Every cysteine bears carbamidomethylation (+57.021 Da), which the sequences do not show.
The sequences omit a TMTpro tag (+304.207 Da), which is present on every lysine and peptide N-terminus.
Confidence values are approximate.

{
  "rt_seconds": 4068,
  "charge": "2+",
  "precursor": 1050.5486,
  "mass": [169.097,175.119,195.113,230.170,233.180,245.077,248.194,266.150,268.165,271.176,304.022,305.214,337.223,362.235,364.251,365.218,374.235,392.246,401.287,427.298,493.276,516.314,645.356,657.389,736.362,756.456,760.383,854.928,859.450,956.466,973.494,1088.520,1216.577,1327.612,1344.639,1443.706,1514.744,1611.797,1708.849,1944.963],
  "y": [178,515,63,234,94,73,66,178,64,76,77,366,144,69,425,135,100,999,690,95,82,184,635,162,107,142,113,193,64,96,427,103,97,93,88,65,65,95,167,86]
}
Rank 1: SPPAVQQDNVDEDLIR [0.99]
Elemental formula: C83[13C]7H147N23[15N]2O32
Calculated monoisotopic mass: 2099.0820 Da
Mass error: +0.3 ppm
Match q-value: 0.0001
Assigned peaks:
- 175.119: y1
- 401.287: y3
- 516.314: y4
- 645.356: y5
- 760.383: y6
- 859.450: y7
- 973.494: y8
- 1088.520: y9
- 1216.577: y10
- 1344.639: y11
- 1443.706: y12
- 1514.744: y13
- 1611.797: y14
- 1708.849: y15
- 854.928: y15^2
- 392.246: b1
- 657.389: b4
- 756.456: b5
- 271.176: y2-NH3
- 956.466: y8-NH3
- 1327.612: y11-NH3
- 364.251: a1
- 169.097: int(PA)
- 195.113: int(PP)
- 245.077: int(DE)
- 266.150: int(PPA)
- 268.165: int(PAV)
- 365.218: int(PPAV)
- 493.276: int(PPAVQ)
- 305.214: cleaved tag

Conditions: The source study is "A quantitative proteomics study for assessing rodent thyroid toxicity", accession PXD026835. The biological material was derived from Rattus norvegicus. Sample conditions: strain: Wistar (RjHan:WI), male; material: liver; fraction: 2. Cleaved with trypsin. Note that the data were acquired on Q Exactive HF with HCD fragmentation.